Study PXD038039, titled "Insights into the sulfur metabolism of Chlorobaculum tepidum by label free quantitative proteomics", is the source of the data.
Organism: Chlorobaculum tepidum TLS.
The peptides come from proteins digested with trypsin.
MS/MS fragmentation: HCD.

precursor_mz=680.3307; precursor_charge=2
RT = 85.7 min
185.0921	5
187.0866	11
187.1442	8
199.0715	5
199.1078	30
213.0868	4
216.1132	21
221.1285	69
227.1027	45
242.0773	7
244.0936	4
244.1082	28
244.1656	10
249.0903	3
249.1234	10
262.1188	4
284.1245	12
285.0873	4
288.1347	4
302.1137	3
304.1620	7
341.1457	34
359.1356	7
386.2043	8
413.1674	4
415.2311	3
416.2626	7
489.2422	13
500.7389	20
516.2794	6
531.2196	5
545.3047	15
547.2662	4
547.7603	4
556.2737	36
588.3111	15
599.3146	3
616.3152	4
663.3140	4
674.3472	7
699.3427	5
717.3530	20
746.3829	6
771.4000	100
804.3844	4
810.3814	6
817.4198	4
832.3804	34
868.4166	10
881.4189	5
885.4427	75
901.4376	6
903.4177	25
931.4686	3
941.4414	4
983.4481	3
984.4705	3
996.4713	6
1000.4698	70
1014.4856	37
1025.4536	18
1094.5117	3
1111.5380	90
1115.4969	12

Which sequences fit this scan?
TFPENPEEQLR
Probability: 0.99
Other contenders: none found

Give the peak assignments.
416.2626 [y3], 545.3047 [y4], 674.3472 [y5], 771.4000 [y6], 386.2043 [y6²⁺], 885.4427 [y7], 1014.4856 [y8], 1111.5380 [y9], 556.2737 [y9²⁺], 249.1234 [b2], 868.4166 [y7-NH3], 996.4713 [y8-H2O], 1094.5117 [y9-NH3], 547.2662 [y9-H2O²⁺], 547.7603 [y9-NH3²⁺], 221.1285 [a2], 199.1078 [int(PE-CO)], 227.1027 [int(PE)], 244.0936 [int(EN)], 341.1457 [int(PEN)]
Looks chimeric with: ESFNAFM[Oxidation]TGNPK (2+), giving 244.1656 [y2], 415.2311 [y4], 516.2794 [y5], 663.3140 [y6], 810.3814 [y7], 881.4189 [y8]